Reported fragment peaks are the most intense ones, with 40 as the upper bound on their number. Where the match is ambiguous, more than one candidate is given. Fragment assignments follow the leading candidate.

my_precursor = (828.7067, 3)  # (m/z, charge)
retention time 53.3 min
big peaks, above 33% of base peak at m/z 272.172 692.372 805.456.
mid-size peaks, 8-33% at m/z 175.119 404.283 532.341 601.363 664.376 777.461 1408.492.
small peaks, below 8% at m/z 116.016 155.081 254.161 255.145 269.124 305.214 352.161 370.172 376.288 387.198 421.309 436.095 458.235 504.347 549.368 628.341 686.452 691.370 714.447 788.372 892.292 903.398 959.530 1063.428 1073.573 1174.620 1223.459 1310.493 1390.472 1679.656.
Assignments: y2 272.172; b3 692.372; b4 805.456; b2 532.341; b1 404.283; a4 777.461; a3 664.376; y1 175.119; internal-PGN 269.124; y15 1679.656; y7 788.372; y10 1223.459; y11 1310.493; y9 1063.428; y2-17 255.145; y3-17 370.172; y8 903.398; y6 628.341; a1 376.288; internal-PG 155.081; b7 1073.573; b6 959.530; tag ion 305.214; y2-18 254.161; a2 504.347; b8 1174.620; y4 458.235; y3 387.198; internal-C[+57.0215]C[+57.0215]D 436.095
Ranked matches:
1) [+304.2071]-VQC[+57.0215]IPGNTSC[+57.0215]C[+57.0215]DC[+57.0215]GLADPR, probability 99%
Chemical formula: C92[13C]7H163N29[15N]2O35S4; Intensity explained: 85%; Cleavages seen: 16 of 18; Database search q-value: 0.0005; Protein match: Arf-GAP with coiled-coil, ANK repeat and PH domain-containing protein 2 (Acap2, Q5FVC7); Species: Rattus norvegicus

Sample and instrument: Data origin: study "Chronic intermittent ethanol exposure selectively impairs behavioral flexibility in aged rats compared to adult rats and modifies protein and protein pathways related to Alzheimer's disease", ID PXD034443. The sample was sourced from Rattus norvegicus. Sample details: material: hippocampus; time: aged (70 weeks old at start); tmt mix: ethanol gavage and water gavage rats; fraction: 19. Proteolysis: trypsin. Acquisition was done on Q Exactive HF.